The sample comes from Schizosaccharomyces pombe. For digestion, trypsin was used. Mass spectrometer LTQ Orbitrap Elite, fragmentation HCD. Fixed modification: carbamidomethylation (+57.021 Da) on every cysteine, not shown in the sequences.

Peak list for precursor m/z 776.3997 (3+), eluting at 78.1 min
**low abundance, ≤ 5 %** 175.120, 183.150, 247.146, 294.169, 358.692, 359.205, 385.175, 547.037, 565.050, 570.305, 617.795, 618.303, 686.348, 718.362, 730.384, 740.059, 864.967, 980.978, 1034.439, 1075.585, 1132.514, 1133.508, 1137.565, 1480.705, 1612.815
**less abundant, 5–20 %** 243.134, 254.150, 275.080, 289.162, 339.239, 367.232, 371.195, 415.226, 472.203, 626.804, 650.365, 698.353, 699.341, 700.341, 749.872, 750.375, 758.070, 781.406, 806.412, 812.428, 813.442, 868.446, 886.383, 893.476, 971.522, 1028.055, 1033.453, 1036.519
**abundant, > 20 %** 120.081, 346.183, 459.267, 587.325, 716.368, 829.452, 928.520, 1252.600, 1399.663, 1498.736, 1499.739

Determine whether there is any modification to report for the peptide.
No, none to report.

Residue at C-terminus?
That is arginine (R).

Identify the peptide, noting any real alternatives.
#1 VGPLPWMSPATDFVIEQLGNR | 99%

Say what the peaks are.
829.45 y7; 716.37 y6; 120.08 immonium F; 346.18 y3; 1252.60 b12; 587.33 y5; 1399.66 b13; 1499.74 b14 M+1; 1498.74 b14; 459.27 y4; 928.52 y8; 339.24 a4; 781.41 b7; 367.23 b4; 289.16 y2; 415.23 y7^2; 868.45 b8; 812.43 y7-NH3; 243.13 int. IE; 254.15 b3; 699.34 y6-NH3; 698.35 y6-H2O; 650.37 b6; 1036.52 b10; 371.20 int. IEQ; 980.98 y17^2; 1137.57 b11; 175.12 y1; 1075.59 y9; 730.38 y13^2; 358.69 y6^2; 247.15 int. FV; 1480.71 b14-H2O; 570.31 y5-NH3; 294.17 y5^2

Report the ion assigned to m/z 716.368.
The identity of the m/z 716.368 peak is y6: the last 6 residues (EQLGNR), charge 1+.

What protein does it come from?
Ferrochelatase, mitochondrial (hem15, O59786), residues 309 to 329.

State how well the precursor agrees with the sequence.
The error is -0.3 ppm, given a calculated m/z of 776.3999.